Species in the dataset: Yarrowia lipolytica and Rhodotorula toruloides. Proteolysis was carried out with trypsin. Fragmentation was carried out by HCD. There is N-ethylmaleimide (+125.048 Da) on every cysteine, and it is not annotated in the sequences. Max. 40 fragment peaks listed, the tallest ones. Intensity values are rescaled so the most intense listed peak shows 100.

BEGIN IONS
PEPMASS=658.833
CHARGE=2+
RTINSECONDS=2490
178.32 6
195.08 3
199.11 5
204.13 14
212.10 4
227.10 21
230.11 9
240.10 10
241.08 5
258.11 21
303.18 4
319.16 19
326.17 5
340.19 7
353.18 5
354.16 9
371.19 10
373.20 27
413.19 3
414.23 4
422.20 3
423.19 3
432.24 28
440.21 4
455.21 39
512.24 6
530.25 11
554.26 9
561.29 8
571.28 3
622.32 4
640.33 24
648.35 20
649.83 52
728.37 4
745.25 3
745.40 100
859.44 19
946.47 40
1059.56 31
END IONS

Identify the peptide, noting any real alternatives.
QEISNPPTFGAR
Probability: 0.99

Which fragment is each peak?
m/z 199.11: int(PT)
m/z 212.10: int(NP)
m/z 230.11: a2
m/z 240.10: b2-18
m/z 241.08: b2-17
m/z 258.11: b2
m/z 303.18: y3
m/z 353.18: b3-18
m/z 354.16: b3-17
m/z 371.19: b3
m/z 373.20: y7^2
m/z 440.21: b4-18
m/z 554.26: b5-18
m/z 648.35: y6
m/z 649.83: prec-18^2
m/z 728.37: y7-17
m/z 745.40: y7
m/z 859.44: y8
m/z 946.47: y9
m/z 1059.56: y10

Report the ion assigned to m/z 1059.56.
m/z 1059.56, ion y10, the last 10 residues (ISNPPTFGAR), charge 1+.

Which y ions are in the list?
y3, y6, y7, y8, y9 and y10.